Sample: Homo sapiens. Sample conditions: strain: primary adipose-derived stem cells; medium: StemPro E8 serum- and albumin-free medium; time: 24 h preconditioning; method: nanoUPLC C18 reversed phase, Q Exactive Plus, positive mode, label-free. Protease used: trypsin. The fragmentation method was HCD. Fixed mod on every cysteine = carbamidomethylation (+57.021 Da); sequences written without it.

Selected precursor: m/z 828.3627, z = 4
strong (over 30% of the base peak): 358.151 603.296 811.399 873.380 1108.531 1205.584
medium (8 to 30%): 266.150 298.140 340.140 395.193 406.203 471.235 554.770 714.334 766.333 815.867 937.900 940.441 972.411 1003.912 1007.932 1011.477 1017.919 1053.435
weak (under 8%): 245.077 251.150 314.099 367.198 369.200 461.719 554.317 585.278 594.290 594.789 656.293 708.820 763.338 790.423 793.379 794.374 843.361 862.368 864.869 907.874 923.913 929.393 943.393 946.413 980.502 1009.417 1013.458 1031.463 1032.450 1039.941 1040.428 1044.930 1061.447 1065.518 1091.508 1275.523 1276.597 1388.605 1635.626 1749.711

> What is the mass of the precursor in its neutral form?
3309.422 Da, from (m/z − 1.00728) × 4.

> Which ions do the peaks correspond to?
369.200 is y3, 554.317 is y5, 811.399 is y7, 406.203 is y7²⁺, 940.441 is y8, 1011.477 is y9, 1108.531 is y10, 554.770 is y10²⁺, 1205.584 is y11, 603.296 is y11²⁺, 358.151 is b3, 471.235 is b4, 585.278 is b5, 843.361 is b7, 708.820 is b12²⁺, 766.333 is b13²⁺, 815.867 is b14²⁺, 873.380 is b15²⁺, 937.900 is b16²⁺, 1017.919 is b17²⁺, 1053.435 is b18²⁺, 794.374 is y7-NH3, 461.719 is y8-H2O²⁺, 1091.508 is y10-NH3, 594.290 is y11-H2O²⁺, 340.140 is b3-H2O, 864.869 is b15-NH3²⁺, 929.393 is b16-NH3²⁺, 1044.930 is b18-NH3²⁺, 245.077 is int DE, 251.150 is int HL, 266.150 is int APP, 298.140 is int PAE, 395.193 is int PPAE, 594.789 is y11-H2O²⁺ iso1

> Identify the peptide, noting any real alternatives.
1) GYHLNEEGTRCVDVDECAPPAEPCGKGHR	0.99

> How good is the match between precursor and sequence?
The theoretical value, m/z 828.3660, yields a relative error of -4.0 ppm.

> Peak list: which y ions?
y3, y5, y7, y8, y9, y10 and y11.

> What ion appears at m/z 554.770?
mz=554.770; ion=y10²⁺; description=the last 10 residues (PAEPCGKGHR), charge 2+

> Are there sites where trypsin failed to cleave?
Uncut after R10 and K26; total 2.